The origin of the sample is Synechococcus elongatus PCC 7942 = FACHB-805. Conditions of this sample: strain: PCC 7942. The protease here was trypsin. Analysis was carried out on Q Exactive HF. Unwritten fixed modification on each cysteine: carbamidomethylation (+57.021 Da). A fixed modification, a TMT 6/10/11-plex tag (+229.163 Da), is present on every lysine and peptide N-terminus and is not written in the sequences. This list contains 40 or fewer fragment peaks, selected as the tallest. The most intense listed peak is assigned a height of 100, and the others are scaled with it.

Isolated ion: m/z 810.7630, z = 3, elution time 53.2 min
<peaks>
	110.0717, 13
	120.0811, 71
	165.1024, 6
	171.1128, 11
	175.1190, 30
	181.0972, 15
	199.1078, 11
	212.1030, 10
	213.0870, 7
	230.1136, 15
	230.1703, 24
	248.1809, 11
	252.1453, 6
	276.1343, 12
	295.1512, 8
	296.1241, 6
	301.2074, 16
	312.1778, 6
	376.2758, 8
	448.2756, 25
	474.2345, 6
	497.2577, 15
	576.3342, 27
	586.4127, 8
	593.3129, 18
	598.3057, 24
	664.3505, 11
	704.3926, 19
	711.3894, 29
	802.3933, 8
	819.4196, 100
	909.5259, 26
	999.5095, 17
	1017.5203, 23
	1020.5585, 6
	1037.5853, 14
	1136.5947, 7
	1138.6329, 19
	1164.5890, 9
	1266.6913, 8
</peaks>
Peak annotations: 175.1190 is y1+ +R | 312.1778 is y2+ +H | 497.2577 is y4+ +GQ | 598.3057 is y5+ +T | 711.3894 is y6+ +L | 909.5259 is y8+ +VV | 1037.5853 is y9+ +Q | 1138.6329 is y10+ +T | 1266.6913 is y11+ +Q | 301.2074 is b1+ +A | 448.2756 is b2+ +F | 576.3342 is b3+ +Q | 704.3926 is b4+ +Q | 819.4196 is b5+ +D | 1017.5203 is b7+ +PT | 1164.5890 is b8+ +F | 295.1512 is y2-NH3+ | 1020.5585 is y9-NH3+ | 802.3933 is b5-NH3+ | 999.5095 is b7-H2O+ | 1136.5947 is a8+ | 171.1128 is int PT-CO | 181.0972 is int PT-H2O | 199.1078 is int PT | 212.1030 is int QT-H2O | 213.0870 is int DP | 230.1136 is int QT | 276.1343 is int FQ | 474.2345 is int PTFQ | 110.0717 is imm(H) | 120.0811 is imm(F) | 230.1703 is intact tag
Peptide call: AFQQDPTFQTQVVLTGQHR
Probability correct: 99%
Other possibilities: none
Elemental formula: C105[13C]4H169N30[15N]O32 | Monoisotopic mass: 2429.2654 Da | Mass error: +0.7 ppm | Explained intensity: 90% | Bonds covered: 15 of 18 | Protein: UDP-N-acetylglucosamine 2-epimerase (non-hydrolyzing) (Synpcc7942_0552, Q31QT5) | Location: 27-45 | Taxon: Synechococcus elongatus | Order taken from the database: P6-T7, G16-Q17